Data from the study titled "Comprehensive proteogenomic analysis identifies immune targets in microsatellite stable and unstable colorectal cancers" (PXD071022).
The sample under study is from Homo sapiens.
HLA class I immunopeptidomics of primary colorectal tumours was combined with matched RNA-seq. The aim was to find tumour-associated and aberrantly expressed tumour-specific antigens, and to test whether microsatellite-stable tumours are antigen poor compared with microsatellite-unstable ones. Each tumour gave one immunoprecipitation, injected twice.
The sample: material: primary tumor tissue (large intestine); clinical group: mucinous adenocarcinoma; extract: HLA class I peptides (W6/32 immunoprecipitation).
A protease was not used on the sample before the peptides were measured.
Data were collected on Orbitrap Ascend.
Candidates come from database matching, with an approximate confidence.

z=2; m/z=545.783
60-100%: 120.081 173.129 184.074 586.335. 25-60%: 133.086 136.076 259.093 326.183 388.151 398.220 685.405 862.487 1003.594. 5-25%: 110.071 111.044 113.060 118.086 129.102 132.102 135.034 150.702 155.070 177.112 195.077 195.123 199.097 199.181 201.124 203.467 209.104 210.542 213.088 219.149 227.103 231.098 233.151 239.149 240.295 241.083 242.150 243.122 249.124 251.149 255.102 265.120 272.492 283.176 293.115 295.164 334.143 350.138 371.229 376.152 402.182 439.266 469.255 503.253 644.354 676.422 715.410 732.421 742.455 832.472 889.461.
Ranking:
* EEFVFIHAV - firm, 99%
Mods: none
Elemental formula: C53H75N11O14
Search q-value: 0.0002
Taxon: Homo sapiens
Neutral mass: 1089.551 Da
Order taken from the database: H7-A8
Peaks accounted for:
* 118.086 = y1
* 326.183 = y3
* 439.266 = y4
* 586.335 = y5
* 685.405 = y6
* 832.472 = y7
* 259.093 = b2
* 241.083 = b2-H2O
* 388.151 = b3-H2O
* 231.098 = a2
* 398.220 = internal FIH
* 469.255 = internal FIHA
* 110.071 = immonium H
* 120.081 = immonium F